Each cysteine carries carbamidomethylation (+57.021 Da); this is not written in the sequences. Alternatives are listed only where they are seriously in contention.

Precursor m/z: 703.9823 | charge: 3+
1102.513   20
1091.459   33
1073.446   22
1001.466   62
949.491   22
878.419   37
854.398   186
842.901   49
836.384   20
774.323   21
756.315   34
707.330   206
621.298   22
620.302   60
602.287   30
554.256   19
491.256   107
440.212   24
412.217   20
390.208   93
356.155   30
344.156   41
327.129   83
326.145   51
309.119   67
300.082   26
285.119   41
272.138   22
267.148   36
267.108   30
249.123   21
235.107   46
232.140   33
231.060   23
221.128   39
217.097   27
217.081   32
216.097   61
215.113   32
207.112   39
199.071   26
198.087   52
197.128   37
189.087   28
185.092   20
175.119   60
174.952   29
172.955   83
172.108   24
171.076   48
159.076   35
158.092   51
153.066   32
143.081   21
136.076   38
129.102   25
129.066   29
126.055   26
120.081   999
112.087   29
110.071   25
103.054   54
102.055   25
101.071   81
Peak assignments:
- y1, 175.119
- y2, 232.140
- y4, 390.208
- y5, 491.256
- y6, 620.302
- y7, 707.330
- y8, 854.398
- y9, 1001.466
- y10, 1102.513
- b2, 216.097
- b3, 344.156
- b7, 774.323
- y1-NH3, 158.092
- y2-NH3, 215.113
- y6-H2O, 602.287
- y8-H2O, 836.384
- b2-H2O, 198.087
- b2-NH3, 199.071
- b3-H2O, 326.145
- b3-NH3, 327.129
- b4-NH3, 440.212
- b5-H2O, 554.256
- b7-H2O, 756.315
- b10-H2O, 1091.459
- a1, 101.071
- int(TG), 159.076
- int(ST-H2O), 171.076
- int(ST), 189.087
- int(SF-CO), 207.112
- int(SE), 217.081
- int(SF-H2O), 217.097
- int(TF-CO), 221.128
- int(DD), 231.060
- int(SF), 235.107
- int(TF), 249.123
- imm. E, 102.055
- imm. R-NH3, 112.087
- imm. F, 120.081
Best hit: QSQIDDSFSTFFSETGTGR [99%]
Elemental formula: C90H132N24O35; Monoisotopic mass: 2108.9287 Da; Share of listed intensity explained: 77%; Bond coverage: 12 of 18; Organism: Brugia malayi; Precursor neutral mass: 2108.925 Da; Residues the ladder does not order: Q1-S2, I4-S7, F8-S9, G16-T17

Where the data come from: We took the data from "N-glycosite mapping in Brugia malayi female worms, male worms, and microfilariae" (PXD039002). The sample derives from Brugia malayi. Sample conditions: material: whole worms; time: adult male; treatment: PNGase F deglycosylation in 18O water; extract: total tryptic peptides (no enrichment). The protease used was trypsin. The mass spectrometer was Q Exactive.